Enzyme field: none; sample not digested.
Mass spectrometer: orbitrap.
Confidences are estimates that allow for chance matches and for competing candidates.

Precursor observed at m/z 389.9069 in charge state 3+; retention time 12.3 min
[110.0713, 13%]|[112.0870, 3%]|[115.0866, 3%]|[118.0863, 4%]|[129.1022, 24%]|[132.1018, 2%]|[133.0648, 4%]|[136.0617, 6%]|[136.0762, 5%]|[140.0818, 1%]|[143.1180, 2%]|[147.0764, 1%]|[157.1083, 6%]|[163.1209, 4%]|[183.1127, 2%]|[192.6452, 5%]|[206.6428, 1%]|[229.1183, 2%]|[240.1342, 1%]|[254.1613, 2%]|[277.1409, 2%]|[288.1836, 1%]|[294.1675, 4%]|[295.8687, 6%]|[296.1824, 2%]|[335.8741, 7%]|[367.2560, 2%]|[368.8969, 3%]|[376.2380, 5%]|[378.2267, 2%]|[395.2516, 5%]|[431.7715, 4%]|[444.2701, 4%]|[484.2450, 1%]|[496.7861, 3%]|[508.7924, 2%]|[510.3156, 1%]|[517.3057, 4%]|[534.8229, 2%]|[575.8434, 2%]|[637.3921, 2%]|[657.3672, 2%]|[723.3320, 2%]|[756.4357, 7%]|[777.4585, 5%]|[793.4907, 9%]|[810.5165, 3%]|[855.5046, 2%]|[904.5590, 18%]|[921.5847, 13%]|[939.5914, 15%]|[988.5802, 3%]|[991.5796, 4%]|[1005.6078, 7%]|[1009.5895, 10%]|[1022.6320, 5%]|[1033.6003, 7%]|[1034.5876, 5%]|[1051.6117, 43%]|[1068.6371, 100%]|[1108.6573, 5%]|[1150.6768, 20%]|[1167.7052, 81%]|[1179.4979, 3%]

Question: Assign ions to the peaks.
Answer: 1167.7052 -> p, 904.5590 -> b7-NH3, 921.5847 -> b7, 793.4907 -> b6, 1033.6003 -> b8-NH3, 756.4357 -> y6, 157.1083 -> b2++, 395.2516 -> b3-NH3, 118.0863 -> y1, 517.3057 -> b8-NH3++, 112.0870 -> imm(R-NH3), 296.1824 -> b2-NH3, 229.1183 -> y2-H2O, 637.3921 -> b5, 855.5046 -> y7, 206.6428 -> b3++

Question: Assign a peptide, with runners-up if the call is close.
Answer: RRVPQRKEV
Conf.: secure, 99%

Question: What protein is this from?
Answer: Shiftless antiviral inhibitor of ribosomal frameshifting protein (SHFL, Q9NUL5), residues 121 to 129.

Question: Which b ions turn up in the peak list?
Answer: b2, b3, b5, b6 and b7.

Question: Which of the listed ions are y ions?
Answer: y1, y6 and y7.